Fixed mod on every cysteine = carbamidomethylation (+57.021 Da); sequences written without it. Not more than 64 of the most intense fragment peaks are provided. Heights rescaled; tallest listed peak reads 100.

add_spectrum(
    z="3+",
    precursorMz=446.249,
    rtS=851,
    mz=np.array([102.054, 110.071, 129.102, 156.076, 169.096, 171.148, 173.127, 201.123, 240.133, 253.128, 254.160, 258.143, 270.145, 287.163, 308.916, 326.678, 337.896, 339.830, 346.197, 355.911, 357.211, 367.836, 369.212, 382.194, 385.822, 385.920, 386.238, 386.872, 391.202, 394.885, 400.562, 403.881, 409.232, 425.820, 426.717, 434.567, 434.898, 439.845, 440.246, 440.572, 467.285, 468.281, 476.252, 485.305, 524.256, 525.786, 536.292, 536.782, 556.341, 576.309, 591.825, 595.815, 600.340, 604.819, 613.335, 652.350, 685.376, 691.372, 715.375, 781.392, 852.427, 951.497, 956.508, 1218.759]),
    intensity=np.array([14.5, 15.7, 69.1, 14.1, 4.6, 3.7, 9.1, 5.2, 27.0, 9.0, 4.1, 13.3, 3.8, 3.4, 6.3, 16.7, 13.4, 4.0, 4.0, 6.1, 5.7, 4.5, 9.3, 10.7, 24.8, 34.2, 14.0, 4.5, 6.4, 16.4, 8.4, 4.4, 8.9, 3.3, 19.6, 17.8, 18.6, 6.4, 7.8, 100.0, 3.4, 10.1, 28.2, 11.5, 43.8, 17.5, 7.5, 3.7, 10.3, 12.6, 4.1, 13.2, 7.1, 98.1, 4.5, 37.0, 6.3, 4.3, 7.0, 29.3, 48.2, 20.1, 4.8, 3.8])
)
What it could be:
1. KGTVVAEKDRPH (99%)
Modifications: none | Elemental formula: C57H97N19O18 | Calculated mass: 1335.7259 Da | Protein match: Coronin-1A (CORO1A, P31146) | Residues: 207-218 | Stretches of unproven order: none
Explained peaks: 156.076 = y1; 253.128 = y2; 409.232 = y3; 524.256 = y4; 652.350 = y5; 326.678 = y5 2+; 781.392 = y6; 391.202 = y6 2+; 852.427 = y7; 426.717 = y7 2+; 951.497 = y8; 476.252 = y8 2+; 525.786 = y9 2+; 576.309 = y10 2+; 604.819 = y11 2+; 386.238 = b4; 485.305 = b5; 556.341 = b6; 382.194 = y6-H2O 2+; 595.815 = y11-H2O 2+; 169.096 = b2-NH3; 270.145 = b3-NH3; 369.212 = b4-NH3; 468.281 = b5-NH3; 440.246 = prec-H2O 3+; 440.572 = prec-NH3 3+; 173.127 = int(TV-CO); 201.123 = int(TV); 240.133 = int(EK-H2O); 254.160 = int(RP); 258.143 = int(EK); 357.211 = int(GTVV); 102.054 = E immonium; 110.071 = H immonium

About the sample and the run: Sample: Homo sapiens. Precursor fragmentation: HCD.